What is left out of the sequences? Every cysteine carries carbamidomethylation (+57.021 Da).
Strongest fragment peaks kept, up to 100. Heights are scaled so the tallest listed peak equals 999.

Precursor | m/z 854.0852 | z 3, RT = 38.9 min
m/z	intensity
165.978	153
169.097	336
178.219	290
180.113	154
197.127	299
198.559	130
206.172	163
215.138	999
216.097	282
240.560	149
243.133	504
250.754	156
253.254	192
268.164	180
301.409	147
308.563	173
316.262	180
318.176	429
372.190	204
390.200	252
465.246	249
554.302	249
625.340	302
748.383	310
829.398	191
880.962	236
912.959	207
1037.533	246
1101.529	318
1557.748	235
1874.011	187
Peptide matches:
* ELFMSQPAVSQQISM(+15.99)LEAHVGNK	0.90
Explained intensity: 61%
Bonds covered: 8 of 22
From protein: Transcriptional regulator, LysR family (Fjoh_0758, A5FLW8)
Protein positions: 25-47
Protein's organism: Flavobacterium johnsoniae
Neutral mass: 2559.234 Da
Residues the ladder does not order: E1-L2, M4-Q6, P7-V9, S10-I13, S14-E17, H19-V20, G21-K23
Peaks accounted for:
169.10,internal PA
215.14,a2+
216.10,internal SQ
243.13,b2+
268.16,internal PAV
318.18,y3+
372.19,b3-H2O+
390.20,b3+
554.30,y5+
625.34,y6+
880.96,y17-CH4SO++
912.96,y17++
1037.53,y10-CH4SO+
1101.53,y10+
1557.75,y14+

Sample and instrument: The origin of the sample is Flavobacterium johnsoniae UW101. Experimental condition: strain: UW101; material: soluble fraction; extract: SDS-PAGE gel bands, trypsin digest. Protein cleavage by trypsin. The instrument was Orbitrap Fusion Lumos.